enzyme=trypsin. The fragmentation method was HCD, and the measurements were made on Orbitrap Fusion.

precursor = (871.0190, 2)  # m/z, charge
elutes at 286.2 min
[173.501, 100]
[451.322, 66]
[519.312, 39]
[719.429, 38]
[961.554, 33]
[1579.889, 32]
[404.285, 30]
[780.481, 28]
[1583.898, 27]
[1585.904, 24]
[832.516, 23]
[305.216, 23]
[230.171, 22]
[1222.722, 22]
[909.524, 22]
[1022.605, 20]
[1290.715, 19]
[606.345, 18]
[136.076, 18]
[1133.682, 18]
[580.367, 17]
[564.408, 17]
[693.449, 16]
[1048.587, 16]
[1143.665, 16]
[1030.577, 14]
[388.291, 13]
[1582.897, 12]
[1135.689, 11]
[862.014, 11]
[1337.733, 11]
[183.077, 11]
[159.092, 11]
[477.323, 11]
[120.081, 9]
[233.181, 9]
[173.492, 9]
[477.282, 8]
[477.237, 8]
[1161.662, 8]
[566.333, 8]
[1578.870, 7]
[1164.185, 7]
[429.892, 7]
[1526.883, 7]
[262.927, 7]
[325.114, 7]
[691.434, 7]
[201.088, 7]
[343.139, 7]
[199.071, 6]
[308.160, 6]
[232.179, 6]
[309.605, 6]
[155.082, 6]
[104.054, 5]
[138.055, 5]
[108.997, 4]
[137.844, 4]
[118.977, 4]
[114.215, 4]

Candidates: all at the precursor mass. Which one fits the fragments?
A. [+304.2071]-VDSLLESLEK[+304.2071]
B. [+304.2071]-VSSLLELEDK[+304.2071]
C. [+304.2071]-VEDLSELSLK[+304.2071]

A - [+304.2071]-VDSLLESLEK[+304.2071]. The b and y ion matches total 17 for A, 5 for B and 5 for C.

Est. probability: 99%
Identified fragments: 451.322 = y1 | 580.367 = y2 | 693.449 = y3 | 780.481 = y4 | 909.524 = y5 | 1022.605 = y6 | 1135.689 = y7 | 1222.722 = y8 | 404.285 = b1 | 519.312 = b2 | 606.345 = b3 | 719.429 = b4 | 832.516 = b5 | 961.554 = b6 | 1048.587 = b7 | 1161.662 = b8 | 1290.715 = b9 | 1030.577 = b7-H2O | 1143.665 = b8-H2O | 691.434 = a4 | 1133.682 = a8 | 862.014 = precursor-H2O^2+ | 305.216 = intact tag